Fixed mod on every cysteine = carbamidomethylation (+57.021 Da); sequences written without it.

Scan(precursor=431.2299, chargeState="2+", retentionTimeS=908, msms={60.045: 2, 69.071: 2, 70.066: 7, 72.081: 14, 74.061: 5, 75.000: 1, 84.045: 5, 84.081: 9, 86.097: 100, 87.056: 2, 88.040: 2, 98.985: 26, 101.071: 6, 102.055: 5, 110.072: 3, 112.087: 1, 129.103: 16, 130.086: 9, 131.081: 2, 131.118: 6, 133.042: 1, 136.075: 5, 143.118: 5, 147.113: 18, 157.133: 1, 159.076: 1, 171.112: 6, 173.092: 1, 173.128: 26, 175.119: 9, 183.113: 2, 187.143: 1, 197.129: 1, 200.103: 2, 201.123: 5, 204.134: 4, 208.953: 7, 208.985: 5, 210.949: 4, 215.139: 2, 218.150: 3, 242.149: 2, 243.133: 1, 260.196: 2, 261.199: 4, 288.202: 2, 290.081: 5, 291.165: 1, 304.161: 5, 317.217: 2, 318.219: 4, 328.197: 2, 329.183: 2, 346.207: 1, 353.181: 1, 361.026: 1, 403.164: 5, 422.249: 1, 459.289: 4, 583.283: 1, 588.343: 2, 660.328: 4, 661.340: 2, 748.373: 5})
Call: ICEIQAK
Confidence: high, 99%
Modifications: only the fixed ones
Molecular formula: C36H64N10O12S
Monoisotopic mass: 860.4426 Da
Precursor mass error: +3.1 ppm
Explained intensity: 51%
Cleavages seen: 6 of 6
Source protein: Brain enriched myelin associated protein 1 (BCAS1, A0ABI7WJM4)
Residues: 325-331
Neutral mass: 860.445 Da
Assigned peaks: 86.097 imm L/I; 147.113 y1; 129.103 y1-H2O; 84.081 imm K-NH3; 130.086 y1-NH3; 101.071 imm Q; 84.045 imm E-H2O; 748.373 y6; 403.164 b3; 201.123 y2-NH3; 102.055 imm E; 459.289 y4; 218.150 y2; 588.343 y5; 328.197 y3-H2O; 329.183 y3-NH3; 133.042 imm C(cam); 346.207 y3

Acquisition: The material is from Felis catus. Protease: trypsin. For these measurements the instrument was Q Exactive HF and fragmentation was done by HCD.